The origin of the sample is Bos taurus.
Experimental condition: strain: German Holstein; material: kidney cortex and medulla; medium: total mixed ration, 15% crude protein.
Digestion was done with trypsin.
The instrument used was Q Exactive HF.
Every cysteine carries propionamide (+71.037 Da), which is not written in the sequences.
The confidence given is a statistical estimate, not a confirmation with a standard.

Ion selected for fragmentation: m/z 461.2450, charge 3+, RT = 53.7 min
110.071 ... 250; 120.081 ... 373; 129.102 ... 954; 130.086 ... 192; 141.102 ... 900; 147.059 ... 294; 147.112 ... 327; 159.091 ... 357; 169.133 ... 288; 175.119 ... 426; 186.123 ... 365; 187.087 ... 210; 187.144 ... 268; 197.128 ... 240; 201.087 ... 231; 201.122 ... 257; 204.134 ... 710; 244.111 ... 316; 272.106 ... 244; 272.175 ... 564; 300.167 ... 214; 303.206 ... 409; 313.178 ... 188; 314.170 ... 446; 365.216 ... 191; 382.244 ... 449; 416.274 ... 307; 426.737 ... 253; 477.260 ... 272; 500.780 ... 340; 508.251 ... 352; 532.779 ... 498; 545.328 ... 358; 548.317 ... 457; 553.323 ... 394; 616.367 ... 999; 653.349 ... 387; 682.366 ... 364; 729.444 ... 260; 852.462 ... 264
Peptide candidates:
1. LWETGLEHLQR | high, 99%
Elemental formula: C62H96N18O18; Calculated mass: 1380.7150 Da; Error: -1.3 ppm; Observed mass: 1380.713 Da; Residues the ladder does not order: L1-W2, G5-L6, H8-Q10
Ion assignments:
110.071 ... 250 "imm(H)"; 120.081 ... 373 "none"; 129.102 ... 954 "none"; 130.086 ... 192 "none"; 141.102 ... 900 "none"; 147.059 ... 294 "none"; 147.112 ... 327 "none"; 159.091 ... 357 "imm(W)"; 169.133 ... 288 "none"; 175.119 ... 426 "y1+"; 186.123 ... 365 "none"; 187.087 ... 210 "none"; 187.144 ... 268 "none"; 197.128 ... 240 "none"; 201.087 ... 231 "none"; 201.122 ... 257 "none"; 204.134 ... 710 "none"; 244.111 ... 316 "none"; 272.106 ... 244 "none"; 272.175 ... 564 "a2+"; 300.167 ... 214 "b2+"; 303.206 ... 409 "none"; 313.178 ... 188 "none"; 314.170 ... 446 "none"; 365.216 ... 191 "none"; 382.244 ... 449 "none"; 416.274 ... 307 "none"; 426.737 ... 253 "y7++"; 477.260 ... 272 "y8++"; 500.780 ... 340 "none"; 508.251 ... 352 "internal EHLQ"; 532.779 ... 498 "y9-H2O++"; 545.328 ... 358 "none"; 548.317 ... 457 "none"; 553.323 ... 394 "y4+"; 616.367 ... 999 "none"; 653.349 ... 387 "none"; 682.366 ... 364 "y5+"; 729.444 ... 260 "none"; 852.462 ... 264 "y7+"
Another precursor seems to contribute: GKPVPCIAELVGK (3+, m/z 461.27): y1+ 147.11, b2+ 186.12, y2+ 204.13, b4+ 382.24, y5+ 545.33, y6+ 616.37, y7+ 729.44